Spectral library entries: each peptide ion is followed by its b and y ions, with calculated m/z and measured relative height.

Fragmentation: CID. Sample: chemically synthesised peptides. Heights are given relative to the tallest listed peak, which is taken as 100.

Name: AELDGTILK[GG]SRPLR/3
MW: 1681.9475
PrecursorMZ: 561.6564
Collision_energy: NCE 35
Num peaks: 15
201.0870 14 b2
314.1711 6 b3
385.2558 3 y3
429.1980 4 b4
435.7670 4 y6++
492.3091 8 y7++
541.3569 2 y4
548.8511 6 y8++
587.2672 1 b6
599.3749 8 y9++
628.3889 30 y5
649.8568 3 b11++
685.3992 48 y11++
741.9412 100 y12++
806.4625 4 y13++

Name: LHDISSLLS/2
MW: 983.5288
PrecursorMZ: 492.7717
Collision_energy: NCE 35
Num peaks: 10
219.1339 5 y2
383.7083 10 b7++
419.2500 1 y4
436.2296 2 y8++
440.2504 100 b8++
479.2613 2 b4
566.2933 1 b5
653.3253 2 b6
766.4094 28 b7
879.4935 7 b8

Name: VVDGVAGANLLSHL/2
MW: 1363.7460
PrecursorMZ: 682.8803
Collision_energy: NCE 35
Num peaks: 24
269.1608 4 y2
314.1711 5 b3
356.1928 13 y3
371.1925 18 b4
469.2769 13 y4
470.2609 23 b5
541.2980 21 b6
582.3610 6 y5
583.8118 13 y12++
598.3195 5 b7
617.3329 50 b13++
633.3461 3 y13++
669.3566 7 b8
696.4039 15 y6
767.4410 11 y7
783.3995 2 b9
824.4625 72 y8
895.4996 100 y9
896.4836 42 b10
994.5680 5 y10
1009.5677 13 b11
1051.5895 8 y11
1096.5997 4 b12
1166.6165 21 y12

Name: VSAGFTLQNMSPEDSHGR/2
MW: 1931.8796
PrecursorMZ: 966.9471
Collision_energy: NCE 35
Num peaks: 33
369.1993 4 y3
456.2314 29 y4
462.2347 3 b5
508.2167 1 y9++
563.2824 2 b6
565.2382 1 y10++
571.2583 13 y5
629.2675 2 y11++
676.3665 6 b7
685.8095 2 y12++
700.3009 3 y6
736.3334 9 y13++
797.3536 100 y7
804.4250 8 b8
809.8676 5 y14++
838.3783 18 y15++
851.3805 1 b16++
873.8969 25 y16++
884.3857 80 y8
917.4128 12 y17++
918.4680 10 b9
1015.4261 28 y9
1049.5084 15 b10
1129.4691 47 y10
1136.5405 11 b11
1257.5277 31 y11
1362.6359 3 b13
1370.6117 18 y12
1471.6594 13 y13
1477.6627 11 b14
1564.6948 2 b15
1701.7537 10 b16
1758.7751 3 b17

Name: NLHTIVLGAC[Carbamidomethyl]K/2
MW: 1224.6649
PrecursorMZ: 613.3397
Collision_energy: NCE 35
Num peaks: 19
228.1343 2 b2
307.1435 4 y2
365.1932 9 b3
378.1806 2 y3
435.2020 13 y4
466.2408 6 b4
499.7762 100 y9++
548.2861 12 y5
556.3182 8 y10++
579.3250 6 b5
647.3545 18 y6
678.3933 7 b6
760.4386 19 y7
791.4774 8 b7
848.4988 2 b8
861.4863 41 y8
919.5359 4 b9
998.5452 15 y9
1079.5667 3 b10

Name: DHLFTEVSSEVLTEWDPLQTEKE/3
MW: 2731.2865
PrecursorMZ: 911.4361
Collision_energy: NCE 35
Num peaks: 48
276.1554 7 y2
366.1772 1 b3
405.1980 15 y3
422.7242 1 y7++
506.2457 29 y4
513.2456 3 b4
573.2773 6 y9++
614.2933 4 b5
622.7933 6 b11++
634.3043 15 y5
679.3353 10 b12++
688.3224 9 y11++
729.8592 15 b13++
743.3359 6 b6
744.8644 15 y12++
747.3883 7 y6
794.3987 28 y13++
842.4043 13 b7
844.4411 47 y7
858.9200 9 y14++
887.4202 41 b15++
902.4360 21 y15++
929.4363 6 b8
944.9336 35 b16++
945.9520 19 y16++
959.4680 38 y8
993.4600 4 b17++
995.4862 6 y17++
1016.4683 4 b9
1050.0021 19 b18++
1060.0074 4 y18++
1110.5314 1 y19++
1114.0314 82 b19++
1145.5474 38 y9
1164.5552 24 b20++
1184.0656 3 y20++
1229.0764 100 b21++
1240.6075 1 y21++
1244.5793 18 b11
1274.5900 7 y10
1293.1239 6 b22++
1309.1371 1 y22++
1357.6635 9 b12
1375.6376 9 y11
1458.7111 3 b13
1488.7217 1 y12
1587.7900 3 y13
1888.8600 3 b16

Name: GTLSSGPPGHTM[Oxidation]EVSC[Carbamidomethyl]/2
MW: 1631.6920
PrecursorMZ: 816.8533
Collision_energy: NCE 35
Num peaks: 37
266.0805 54 y2
272.1605 3 b3
359.1925 9 b4
365.1489 11 y3
446.2245 5 b5
468.6811 9 y8++
494.1915 9 y4
503.2460 12 b6
517.2075 8 y9++
565.7339 7 y10++
570.2611 6 b12++
594.2446 17 y11++
600.2988 5 b7
634.7824 11 b13++
637.7606 6 y12++
641.2269 7 y5
681.2767 41 y13++
684.3167 36 b14++
697.3515 5 b8
727.8326 56 b15++
737.8187 24 y14++
742.2746 14 y6
754.3730 9 b9
788.3425 10 y15++
879.3335 23 y7
891.4319 14 b10
936.3550 12 y8
992.4796 3 b11
1033.4077 10 y9
1130.4604 76 y10
1139.5150 11 b12
1187.4819 41 y11
1268.5576 14 b13
1274.5140 16 y12
1361.5460 8 y13
1367.6260 100 b14
1454.6581 14 b15

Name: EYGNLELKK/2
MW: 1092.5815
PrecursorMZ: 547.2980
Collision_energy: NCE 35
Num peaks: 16
275.2078 10 y2
293.1132 2 b2
372.7343 2 y6++
388.2918 9 y3
401.2451 14 y7++
464.1776 2 b4
482.7767 100 y8++
517.3344 16 y4
577.2617 3 b5
630.4185 8 y5
706.3043 4 b6
744.4614 2 y6
801.4828 33 y7
819.3883 4 b7
947.4833 7 b8
964.5462 4 y8

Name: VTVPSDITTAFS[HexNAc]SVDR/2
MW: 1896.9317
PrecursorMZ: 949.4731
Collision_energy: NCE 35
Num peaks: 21
290.1459 1 y2
300.1918 2 b3
476.2463 6 y4
484.2766 1 b5
599.3035 3 b6
712.3876 6 b7
766.3577 5 y5
799.8809 42 y13++
813.4352 2 b8
849.4150 100 y14++
913.4261 10 y6
914.4829 7 b9
984.4633 11 y7
985.5201 8 b10
1085.5110 4 y8
1132.5885 4 b11
1186.5586 9 y9
1299.6427 4 y10
1414.6697 1 y11
1598.7544 6 y13
1697.8229 3 y14

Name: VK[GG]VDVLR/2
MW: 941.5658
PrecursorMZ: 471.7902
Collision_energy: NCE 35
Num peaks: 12
175.1190 4 y1
288.2030 6 y2
342.2136 17 b2
387.2714 18 y3
422.2560 30 y6++
441.2820 8 b3
502.2984 24 y4
556.3090 7 b4
601.3668 100 y5
655.3774 3 b5
768.4614 4 b6
843.5047 4 y6

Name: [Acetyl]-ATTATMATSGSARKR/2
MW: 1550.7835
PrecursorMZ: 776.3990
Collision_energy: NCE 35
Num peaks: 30
303.2139 10 y2
316.1503 6 b3
381.2225 3 y7++
387.1874 15 b4
431.7463 5 y8++
459.3150 6 y3
467.2649 5 y9++
488.2351 25 b5
530.3521 4 y4
532.7851 4 y10++
583.3090 9 y11++
617.3842 3 y5
619.2756 16 b6
625.2957 2 b13++
669.3513 8 y13++
674.4056 13 y6
689.3432 4 b14++
690.3127 18 b7
719.8752 22 y14++
761.4377 23 y7
791.3604 2 b8
862.4854 15 y8
933.5225 14 y9
1022.4459 3 b11
1064.5630 5 y10
1093.4830 2 b12
1165.6106 8 y11
1236.6477 2 y12
1249.5841 14 b13
1377.6791 100 b14

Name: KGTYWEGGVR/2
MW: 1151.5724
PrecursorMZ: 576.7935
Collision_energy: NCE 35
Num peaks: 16
175.1190 4 y1
186.1237 6 b2
287.1714 2 b3
331.2088 2 y3
388.2303 46 y4
433.7114 4 y7++
450.2347 6 b4
517.2729 31 y5
636.3140 4 b5
703.3522 62 y6
765.3566 15 b6
866.4155 33 y7
879.3995 2 b8
967.4632 27 y8
978.4680 12 b9
1024.4846 100 y9